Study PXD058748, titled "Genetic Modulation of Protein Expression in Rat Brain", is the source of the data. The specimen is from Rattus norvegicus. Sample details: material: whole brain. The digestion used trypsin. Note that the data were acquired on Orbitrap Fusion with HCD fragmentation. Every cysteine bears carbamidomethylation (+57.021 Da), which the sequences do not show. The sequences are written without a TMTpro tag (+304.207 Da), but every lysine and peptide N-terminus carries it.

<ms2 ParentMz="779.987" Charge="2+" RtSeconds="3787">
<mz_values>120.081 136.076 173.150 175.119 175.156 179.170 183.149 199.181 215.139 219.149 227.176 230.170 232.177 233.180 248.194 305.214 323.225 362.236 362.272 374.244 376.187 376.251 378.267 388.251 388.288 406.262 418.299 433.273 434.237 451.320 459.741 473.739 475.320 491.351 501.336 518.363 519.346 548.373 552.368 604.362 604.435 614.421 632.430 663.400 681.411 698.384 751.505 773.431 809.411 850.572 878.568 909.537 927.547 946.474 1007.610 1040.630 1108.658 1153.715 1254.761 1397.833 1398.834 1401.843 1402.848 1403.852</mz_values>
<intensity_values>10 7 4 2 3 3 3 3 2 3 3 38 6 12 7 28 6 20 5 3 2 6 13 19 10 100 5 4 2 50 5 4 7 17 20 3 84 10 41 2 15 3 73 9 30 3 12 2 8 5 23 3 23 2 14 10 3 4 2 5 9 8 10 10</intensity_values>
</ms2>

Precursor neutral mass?
1557.959 Da, which is the difference m/z − 1.00728 multiplied by 2.

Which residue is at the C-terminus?
The residue is lysine (K).

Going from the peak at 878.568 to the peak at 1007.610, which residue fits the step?
Gap 129.042: glutamate (E), residue mass 129.043.

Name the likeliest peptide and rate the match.
TIIFVETK
Match probability: 99%

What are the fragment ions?
  406.262 b1
  519.346 b2
  632.430 b3
  451.320 y1
  552.368 y2
  681.411 y3
  305.214 tag ion
  927.547 y5
  878.568 b5
  501.336 b2-H2O
  491.351 a2
  604.435 a3
  1007.610 b6
  378.267 a1
  1040.630 y6
  120.081 imm F
  663.400 y3-H2O
  850.572 a5
  1153.715 y7
  227.176 II internal
  199.181 II-CO internal
  614.421 b3-H2O
  374.244 IIF internal
  1108.658 b7
  909.537 y5-H2O
  376.187 FVE internal

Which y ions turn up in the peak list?
y1, y2, y3, y5, y6 and y7.

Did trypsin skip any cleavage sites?
Missed sites: 0.